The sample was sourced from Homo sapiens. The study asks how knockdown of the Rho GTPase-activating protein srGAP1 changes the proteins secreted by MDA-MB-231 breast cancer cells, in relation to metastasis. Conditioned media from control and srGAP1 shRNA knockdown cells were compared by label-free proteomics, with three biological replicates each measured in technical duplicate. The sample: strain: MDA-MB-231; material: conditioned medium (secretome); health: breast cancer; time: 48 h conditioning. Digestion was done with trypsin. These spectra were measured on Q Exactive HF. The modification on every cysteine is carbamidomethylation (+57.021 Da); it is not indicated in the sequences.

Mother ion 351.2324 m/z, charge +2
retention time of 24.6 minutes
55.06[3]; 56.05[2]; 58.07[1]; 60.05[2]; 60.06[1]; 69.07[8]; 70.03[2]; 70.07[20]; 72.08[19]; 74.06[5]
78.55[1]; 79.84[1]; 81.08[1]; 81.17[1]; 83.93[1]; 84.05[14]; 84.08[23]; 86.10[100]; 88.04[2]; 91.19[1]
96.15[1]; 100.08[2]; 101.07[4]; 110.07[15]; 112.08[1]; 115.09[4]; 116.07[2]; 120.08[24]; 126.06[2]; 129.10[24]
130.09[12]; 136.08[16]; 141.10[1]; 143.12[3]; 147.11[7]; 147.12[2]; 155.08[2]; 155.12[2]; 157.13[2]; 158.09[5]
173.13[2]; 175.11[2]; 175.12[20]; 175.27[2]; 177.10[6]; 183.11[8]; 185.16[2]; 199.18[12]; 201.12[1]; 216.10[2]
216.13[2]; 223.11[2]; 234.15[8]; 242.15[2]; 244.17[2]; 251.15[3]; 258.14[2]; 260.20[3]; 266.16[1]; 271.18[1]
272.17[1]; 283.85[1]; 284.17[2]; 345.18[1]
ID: SLGLAIK [50%] / LSGALIK [25%] / something unlisted [25%]
More than one peptide fits the precursor and some of the fragments.
Fragment ions for the leading candidate:
60.05	a1
84.08	immonium K-NH3
86.10	immonium L/I
129.10	y1-H2O
130.09	y1-NH3
147.11	y1
173.13	a2
183.11	b2-H2O
201.12	b2
242.15	int. GLA
258.14	b3
260.20	y2